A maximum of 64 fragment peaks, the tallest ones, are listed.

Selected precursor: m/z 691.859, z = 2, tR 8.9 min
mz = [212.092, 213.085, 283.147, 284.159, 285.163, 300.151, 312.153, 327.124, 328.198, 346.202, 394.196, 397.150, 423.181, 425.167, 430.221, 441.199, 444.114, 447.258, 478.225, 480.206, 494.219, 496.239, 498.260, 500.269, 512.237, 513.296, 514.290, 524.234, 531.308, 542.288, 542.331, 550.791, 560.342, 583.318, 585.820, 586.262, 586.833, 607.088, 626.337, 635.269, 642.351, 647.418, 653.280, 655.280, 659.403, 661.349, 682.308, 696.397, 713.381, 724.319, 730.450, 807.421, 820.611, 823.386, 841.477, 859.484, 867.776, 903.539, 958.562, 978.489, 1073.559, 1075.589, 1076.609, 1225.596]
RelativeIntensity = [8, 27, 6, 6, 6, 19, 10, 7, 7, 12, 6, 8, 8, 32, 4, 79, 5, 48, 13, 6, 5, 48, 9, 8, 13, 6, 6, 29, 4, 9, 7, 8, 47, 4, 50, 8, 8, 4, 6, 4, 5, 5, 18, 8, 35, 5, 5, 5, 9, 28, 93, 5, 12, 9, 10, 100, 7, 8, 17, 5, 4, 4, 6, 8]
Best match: (-17.03)-QTPDVEAVLTQAK
Estimated confidence: confident
Formula: C60H99N15O22
Intensity explained: 72%
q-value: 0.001
Protein: alpha-1,2-Mannosidase (CHGG_09125, Q2GSC9)
Position in protein: 175-187
Taxon: Chaetomium globosum
Neutral mass: 1381.703 Da
Fragment ions: 213.085 -> b2 | 312.153 -> int. PDV | 328.198 -> y3-H2O | 346.202 -> y3 | 425.167 -> b4 | 430.221 -> y4-NH3 | 441.199 -> int. PDVE | 447.258 -> y4 | 496.239 -> a5 | 512.237 -> int. PDVEA | 524.234 -> b5 | 542.331 -> y5-H2O | 560.342 -> y5 | 585.820 -> y11++ | 635.269 -> b6-H2O | 653.280 -> b6 | 659.403 -> y6 | 724.319 -> b7 | 730.450 -> y7 | 823.386 -> b8 | 841.477 -> y8-H2O | 859.484 -> y8 | 958.562 -> y9

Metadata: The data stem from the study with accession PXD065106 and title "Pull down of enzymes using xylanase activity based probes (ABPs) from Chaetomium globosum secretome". The sample analysed here came from Chaetomium globosum. Activity-based probe pull-down of xylanases from the secretome of Chaetomium globosum grown on arabinoxylan. Biotinylated probe 3-Bio was compared with a DMSO control to find arabinoxylan-specific xylanases by streptavidin enrichment and LC-MS/MS. The sample: material: secretome; medium: Mandels medium with 10 g/L arabinoxylan; extract: streptavidin bead pull-down, tryptic digest. Digestion protease: trypsin. Spectra from timsTOF HT.